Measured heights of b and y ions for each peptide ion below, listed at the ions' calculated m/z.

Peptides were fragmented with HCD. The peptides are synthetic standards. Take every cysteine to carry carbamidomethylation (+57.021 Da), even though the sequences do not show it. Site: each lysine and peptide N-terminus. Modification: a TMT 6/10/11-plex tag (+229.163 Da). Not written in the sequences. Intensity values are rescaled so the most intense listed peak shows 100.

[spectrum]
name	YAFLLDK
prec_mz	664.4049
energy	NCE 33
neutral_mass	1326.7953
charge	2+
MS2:
(376.276,100) y1
(393.234,46) b1
(464.271,42) b2
(491.303,28) y2
(604.387,37) y3
(611.339,43) b3
(717.471,30) y4
(724.423,38) b4
(837.507,20) b5
(864.539,34) y5
(935.576,44) y6
(952.534,61) b6

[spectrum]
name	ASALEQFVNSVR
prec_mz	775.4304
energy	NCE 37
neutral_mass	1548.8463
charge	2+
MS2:
(175.119,87) y1
(274.187,14) y2
(301.207,69) b1
(361.219,13) y3
(388.239,48) b2
(459.276,61) b3
(475.262,16) y4
(572.361,62) b4
(574.331,13) y5
(701.403,76) b5
(721.399,20) y6
(829.462,100) b6
(849.458,51) y7
(976.530,60) b7
(978.500,32) y8
(1075.599,27) b8
(1091.584,29) y9
(1162.621,27) y10
(1189.641,13) b9
(1249.654,62) y11
(1276.673,9) b10

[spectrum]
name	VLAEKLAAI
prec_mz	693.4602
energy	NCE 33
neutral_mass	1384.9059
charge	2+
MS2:
(203.139,1) y2
(329.239,39) b1
(442.323,17) b2
(500.334,21) b5 2+
(513.360,8) b3
(556.876,49) b6 2+
(592.394,100) b7 2+
(627.913,84) b8 2+
(642.402,9) b4
(744.518,7) y5
(873.561,5) y6
(944.598,9) y7
(1057.682,16) y8

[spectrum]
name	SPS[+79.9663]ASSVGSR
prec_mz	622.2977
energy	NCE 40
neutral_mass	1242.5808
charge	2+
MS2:
(175.119,62) y1
(317.202,100) b1
(319.172,13) y3
(418.241,12) y4
(505.273,6) y5
(592.305,10) y6
(663.342,21) y7

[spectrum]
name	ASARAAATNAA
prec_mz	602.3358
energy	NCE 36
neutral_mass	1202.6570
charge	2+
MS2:
(161.092,12) y2
(275.135,6) y3
(301.207,13) b1
(343.711,6) b5 2+
(376.183,5) y4
(379.230,8) b6 2+
(388.239,6) b2
(414.748,8) b7 2+
(459.276,5) b3
(465.272,14) b8 2+
(522.293,100) b9 2+
(557.812,59) b10 2+
(615.378,5) b4
(745.395,3) y8
(816.432,5) y9
(828.489,5) b7
(903.464,15) y10
(929.537,10) b8
(1043.579,7) b9

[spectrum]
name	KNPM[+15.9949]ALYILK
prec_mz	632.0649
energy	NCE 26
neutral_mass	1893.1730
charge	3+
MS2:
(351.239,21) b2 2+
(376.276,36) y1
(473.283,29) b4 2+
(489.360,71) y2
(508.802,43) b5 2+
(565.344,100) b6 2+
(597.362,14) y8 2+
(602.444,57) y3
(646.875,71) b7 2+
(701.471,14) b2
(703.418,57) b8 2+
(759.960,14) b9 2+
(765.507,64) y4
(878.591,21) y5
(949.628,14) y6

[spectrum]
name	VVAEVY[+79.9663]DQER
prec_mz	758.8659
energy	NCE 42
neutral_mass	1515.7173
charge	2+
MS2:
(175.119,89) y1
(304.162,16) y2
(329.239,100) b1
(428.307,51) b2
(432.220,96) y3
(499.344,35) b3
(547.247,7) y4
(628.387,72) b4
(727.455,25) b5
(790.277,4) y5
(889.345,7) y6
(970.485,3) b6
(1085.512,7) b7
(1089.425,7) y8
(1188.493,7) y9
(1342.613,3) b9

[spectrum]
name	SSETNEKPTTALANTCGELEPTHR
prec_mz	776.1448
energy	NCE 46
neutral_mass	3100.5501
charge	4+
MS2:
(175.119,44) y1
(255.643,3) y4 2+
(312.178,12) y2
(317.202,11) b1
(404.234,9) b2
(413.226,7) y3
(510.278,73) y4
(533.277,22) b3
(617.838,100) b7 2+
(634.325,12) b4
(639.321,12) y5
(666.364,5) b8 2+
(716.888,16) b9 2+
(748.367,16) b5
(749.359,7) y13 2+
(752.405,19) y6
(767.412,34) b10 2+
(802.930,34) b11 2+
(859.472,10) b12 2+
(877.410,24) b6
(881.448,5) y7
(894.991,4) b13 2+
(938.469,21) y8
(952.012,3) b14 2+
(1098.500,8) y9
(1199.547,3) y10
(1234.668,3) b7

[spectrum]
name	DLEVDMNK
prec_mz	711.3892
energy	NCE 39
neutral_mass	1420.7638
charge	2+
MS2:
(345.197,100) b1
(376.276,44) y1
(458.281,32) b2
(490.319,28) y2
(587.324,93) b3
(621.359,67) y3
(686.392,28) b4
(736.386,33) y4
(801.419,97) b5
(835.455,25) y5
(932.460,10) b6
(964.497,12) y6
(1046.503,9) b7
(1077.581,14) y7